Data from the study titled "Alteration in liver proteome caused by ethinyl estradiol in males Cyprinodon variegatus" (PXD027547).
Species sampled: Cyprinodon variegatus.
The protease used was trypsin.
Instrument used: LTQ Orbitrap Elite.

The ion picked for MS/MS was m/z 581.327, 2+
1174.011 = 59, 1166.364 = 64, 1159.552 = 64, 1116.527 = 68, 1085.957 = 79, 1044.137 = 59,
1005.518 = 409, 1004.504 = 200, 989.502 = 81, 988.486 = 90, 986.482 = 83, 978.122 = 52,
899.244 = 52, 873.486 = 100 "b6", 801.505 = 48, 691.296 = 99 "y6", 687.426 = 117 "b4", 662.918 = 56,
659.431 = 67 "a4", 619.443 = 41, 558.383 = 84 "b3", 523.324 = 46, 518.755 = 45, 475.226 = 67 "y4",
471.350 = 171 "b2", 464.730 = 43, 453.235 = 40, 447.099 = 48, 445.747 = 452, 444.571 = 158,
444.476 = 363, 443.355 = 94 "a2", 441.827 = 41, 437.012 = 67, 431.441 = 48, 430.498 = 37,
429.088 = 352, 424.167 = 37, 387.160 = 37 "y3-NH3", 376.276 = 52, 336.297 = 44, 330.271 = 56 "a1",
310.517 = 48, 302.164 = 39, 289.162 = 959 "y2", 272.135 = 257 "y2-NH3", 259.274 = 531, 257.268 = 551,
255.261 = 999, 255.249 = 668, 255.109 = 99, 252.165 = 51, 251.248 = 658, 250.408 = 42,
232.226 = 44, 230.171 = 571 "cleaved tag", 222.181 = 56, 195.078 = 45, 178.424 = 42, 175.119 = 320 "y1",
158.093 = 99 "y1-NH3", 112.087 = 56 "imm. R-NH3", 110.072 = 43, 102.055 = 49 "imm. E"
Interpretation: K[+229.1629]LSEADNR
Match confidence: 65%
Next best: n/a
Neutral mass: 1160.639 Da